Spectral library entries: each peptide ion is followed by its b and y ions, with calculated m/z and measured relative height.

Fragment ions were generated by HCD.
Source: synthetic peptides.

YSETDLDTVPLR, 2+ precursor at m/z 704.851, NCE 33
175.12 17 y1
251.10 30 b2
288.20 3 y2
380.15 8 b3
385.26 100 y3
481.19 4 b4
484.32 20 y4
585.37 66 y5
596.22 10 b5
700.40 80 y6
709.30 1 b6
813.48 57 y7
824.33 1 b7
925.38 1 b8
928.51 59 y8
1029.56 73 y9
1158.60 40 y10
1245.63 35 y11

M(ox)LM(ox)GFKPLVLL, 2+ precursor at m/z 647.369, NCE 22
132.10 7 y1
245.19 50 y2
261.13 10 b2
344.25 4 y3
408.16 10 b3
465.18 2 b4
475.75 3 b8^2
525.28 34 b9^2
554.39 8 y5
581.82 100 b10^2
612.25 25 b5
682.49 7 y6
740.35 6 b6
886.58 14 y8
950.48 8 b8
1033.61 17 y9
1049.55 65 b9
1162.64 6 b10

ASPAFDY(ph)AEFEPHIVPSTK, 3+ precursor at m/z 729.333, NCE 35
147.11 22 y1
159.08 7 b2
248.16 17 y2
256.13 12 b3
327.17 5 b4
335.19 9 y3
391.23 23 y7^2
432.25 100 y4
439.76 37 y8^2
531.31 34 y5
577.81 2 y10^2
642.34 3 y11^2
644.40 18 y6
677.85 2 y12^2
781.46 13 y7
799.37 8 y13^2
856.88 8 y14^2
878.51 52 y8
930.42 6 y15^2
1007.55 6 y9
1154.62 12 y10
1283.66 7 y11
1354.70 7 y12

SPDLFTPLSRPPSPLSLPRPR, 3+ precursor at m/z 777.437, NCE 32
175.12 4 y1
185.09 12 b2
272.17 4 y2
300.12 60 b3
413.20 23 b4
468.29 3 y8^2
525.33 2 y4
560.27 12 b5
608.86 5 y11^2
661.32 6 b6
730.43 4 y13^2
786.97 4 y14^2
835.50 100 y15^2
886.02 62 y16^2
959.55 61 y17^2
1016.10 10 y18^2
1073.61 15 y19^2
1216.72 5 y11

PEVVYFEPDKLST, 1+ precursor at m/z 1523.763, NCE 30
227.10 54 b2
326.17 94 b3
425.24 62 b4
448.28 15 y4
588.30 37 b5
660.36 100 y6
735.37 33 b6
789.40 21 y7
864.41 57 b7
936.47 21 y8
1076.49 7 b9
1099.53 28 y9
1198.60 9 y10
1204.59 17 b10
1317.67 40 b11
1404.70 18 b12

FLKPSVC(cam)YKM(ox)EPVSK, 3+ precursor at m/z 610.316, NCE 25
147.11 3 y1
234.14 10 y2
261.16 10 b2
430.27 7 y4
700.34 3 b11^2
706.34 3 y6
720.85 100 y12^2
784.89 33 y13^2
798.40 3 b13^2